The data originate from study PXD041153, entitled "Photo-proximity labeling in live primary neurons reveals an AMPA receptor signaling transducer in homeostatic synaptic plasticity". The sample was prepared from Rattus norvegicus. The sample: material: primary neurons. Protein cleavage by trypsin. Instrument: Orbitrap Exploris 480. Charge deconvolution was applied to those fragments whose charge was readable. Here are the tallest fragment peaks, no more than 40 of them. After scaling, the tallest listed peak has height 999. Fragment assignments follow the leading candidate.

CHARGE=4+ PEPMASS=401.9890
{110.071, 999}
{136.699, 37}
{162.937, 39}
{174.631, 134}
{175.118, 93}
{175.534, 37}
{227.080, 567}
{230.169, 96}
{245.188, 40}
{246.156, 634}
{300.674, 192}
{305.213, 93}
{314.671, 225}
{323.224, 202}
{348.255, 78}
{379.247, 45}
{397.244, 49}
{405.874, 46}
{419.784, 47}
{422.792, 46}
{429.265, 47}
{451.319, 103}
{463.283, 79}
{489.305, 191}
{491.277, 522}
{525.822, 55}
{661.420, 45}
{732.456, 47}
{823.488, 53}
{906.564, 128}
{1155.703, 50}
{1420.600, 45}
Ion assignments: y(1) +R (175.118), y(2) +A (246.156), y(4)++ +K(+304.21)D (397.244), y(5) +I (906.564), y(6)++ +A (489.305), b(2) +(+304.21)-GE (491.277), b(3)++ +H (314.671), a(2) (463.283), int. IK(+304.21)D (661.420), int. AIK(+304.21)D (732.456), immonium H (110.071), cleaved tag (305.213)
Possible identities:
#1 (+304.21)-GEHAIK(+304.21)DAR 0.50
#2 (+304.21)-GEHALK(+304.21)DAR 0.50